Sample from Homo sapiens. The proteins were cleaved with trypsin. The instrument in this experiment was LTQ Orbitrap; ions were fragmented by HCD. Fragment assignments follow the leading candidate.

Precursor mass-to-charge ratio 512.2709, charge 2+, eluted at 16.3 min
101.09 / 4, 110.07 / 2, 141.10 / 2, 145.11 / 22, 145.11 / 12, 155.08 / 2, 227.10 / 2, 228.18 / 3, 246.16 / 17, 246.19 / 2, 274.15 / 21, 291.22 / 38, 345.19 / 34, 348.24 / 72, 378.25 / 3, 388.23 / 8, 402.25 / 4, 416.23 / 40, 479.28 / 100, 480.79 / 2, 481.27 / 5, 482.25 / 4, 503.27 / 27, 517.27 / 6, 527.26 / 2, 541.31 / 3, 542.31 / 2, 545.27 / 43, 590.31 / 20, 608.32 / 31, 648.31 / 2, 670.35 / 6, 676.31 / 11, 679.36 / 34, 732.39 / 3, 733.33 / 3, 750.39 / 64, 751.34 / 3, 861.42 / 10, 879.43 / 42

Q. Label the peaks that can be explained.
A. 246.16: a1, 274.15: b1, 291.22: y1, 345.19: b2, 348.24: y2, 388.23: a3, 416.23: b3, 479.28: y3, 503.27: p-18^2, 517.27: a4, 527.26: b4-18, 545.27: b4, 590.31: y4-18, 608.32: y4, 648.31: a5, 676.31: b5, 679.36: y5, 732.39: y6-18, 733.33: b6, 750.39: y6

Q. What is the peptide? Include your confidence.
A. [+144.1021]-EAAEMGK[+144.1021] - 99%

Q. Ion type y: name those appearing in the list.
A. y1, y2, y3, y4, y5 and y6.

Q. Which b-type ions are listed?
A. b1, b2, b3, b4, b5 and b6.

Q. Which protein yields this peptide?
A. Elongation factor 1-alpha 1 (EEF1A1, P68104), residues 45 to 51; it is shared, with other genes numbering 2.

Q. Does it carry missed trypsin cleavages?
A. Missed sites: 0.